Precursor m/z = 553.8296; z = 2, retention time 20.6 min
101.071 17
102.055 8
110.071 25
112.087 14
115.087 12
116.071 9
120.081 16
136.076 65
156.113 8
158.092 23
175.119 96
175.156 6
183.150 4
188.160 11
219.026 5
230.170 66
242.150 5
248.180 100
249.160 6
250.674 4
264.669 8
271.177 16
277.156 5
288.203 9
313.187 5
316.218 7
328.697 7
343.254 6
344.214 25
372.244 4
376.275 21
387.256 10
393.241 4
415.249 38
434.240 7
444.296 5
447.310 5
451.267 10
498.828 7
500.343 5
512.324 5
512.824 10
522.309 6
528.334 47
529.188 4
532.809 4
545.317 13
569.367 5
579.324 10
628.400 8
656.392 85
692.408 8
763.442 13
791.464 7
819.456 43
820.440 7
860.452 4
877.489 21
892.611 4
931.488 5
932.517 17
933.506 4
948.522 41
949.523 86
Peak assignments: y1 +R (175.119) | y2 +L (288.203) | y3 +Y (451.267) | y4 +Q (579.324) | y5 +L (692.408) | y6 +A (763.442) | b1 +[TMT6plex]-N (344.214) | b2 +A (415.249) | b3 +L (528.334) | b4 +Q (656.392) | b5 +Y (819.456) | y1-NH3 (158.092) | y2-NH3 (271.177) | y3-NH3 (434.240) | a1 (316.218) | a2 (387.256) | a3 (500.343) | a4 (628.400) | a5 (791.464) | precursor-NH3^2 (545.317) | LQ internal (242.150) | YL-CO internal (249.160) | YL internal (277.156) | ALQ internal (313.187) | Q immonium (101.071) | R-NH3 immonium (112.087) | Y immonium (136.076) | intact tag (230.170)
Candidate: [TMT6plex]-NALQYLR
Estimated probability: 0.99
Competing matches: nothing close
Elemental formula: C47[13C]4H84N13[15N]O13
Monoisotopic mass: 1105.6447 Da
Cleavages seen: 6 of 6
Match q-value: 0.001
Neutral mass: 1105.645 Da
Order not fixed by the main ion series: none

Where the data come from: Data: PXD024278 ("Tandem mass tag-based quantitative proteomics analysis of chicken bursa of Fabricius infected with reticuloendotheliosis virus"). The sample was taken from Gallus gallus. The sample: strain: specific-pathogen-free chicken; material: bursa of Fabricius; fraction: 8. The protease used was trypsin. Instrument: Q Exactive Plus, HCD.